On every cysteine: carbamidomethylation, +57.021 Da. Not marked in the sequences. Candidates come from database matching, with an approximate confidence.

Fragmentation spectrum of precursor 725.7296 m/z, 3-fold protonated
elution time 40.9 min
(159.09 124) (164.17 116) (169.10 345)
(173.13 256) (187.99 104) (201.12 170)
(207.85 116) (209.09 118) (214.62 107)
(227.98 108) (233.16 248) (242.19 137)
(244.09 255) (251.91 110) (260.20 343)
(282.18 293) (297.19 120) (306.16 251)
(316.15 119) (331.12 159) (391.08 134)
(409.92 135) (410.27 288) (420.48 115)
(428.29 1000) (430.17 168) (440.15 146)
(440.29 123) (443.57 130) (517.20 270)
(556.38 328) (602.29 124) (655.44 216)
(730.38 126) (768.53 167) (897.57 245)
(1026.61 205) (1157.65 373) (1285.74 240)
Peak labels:
260.20	y2 +IK
428.29	y4 +PA
556.38	y5 +K
655.44	y6 +V
768.53	y7 +L
897.57	y8 +E
1026.61	y9 +E
1157.65	y10 +M
1285.74	y11 +K
201.12	b2 +LS
316.15	b3 +D
242.19	y2-H2O
410.27	y4-H2O
440.29	y8-H2O++
173.13	a2
169.10	PA internal
244.09	DQ internal
282.18	PAI internal
297.19	KPA internal
331.12	SDQ internal
430.17	DQW internal
517.20	SDQW internal
159.09	imm. W
Possible peptides:
* LSDQWFLKMEELVKPAIK (confidence 0.99)
Calculated monoisotopic mass: 2174.1809 Da; Matched intensity: 73%; Bonds covered: 11 of 17; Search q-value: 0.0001; Source protein: Valine--tRNA ligase (valS, A5FHM0); Position in protein: 354-371; Taxon: Flavobacterium johnsoniae; Observed mass: 2174.167 Da

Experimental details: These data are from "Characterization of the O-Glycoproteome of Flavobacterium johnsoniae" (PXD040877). Source organism: Flavobacterium johnsoniae UW101. Conditions of this sample: strain: UW101; material: soluble fraction; extract: SDS-PAGE gel bands, trypsin digest. Proteins were subjected to digestion with trypsin. Mass spectrometer used: Orbitrap Fusion Lumos.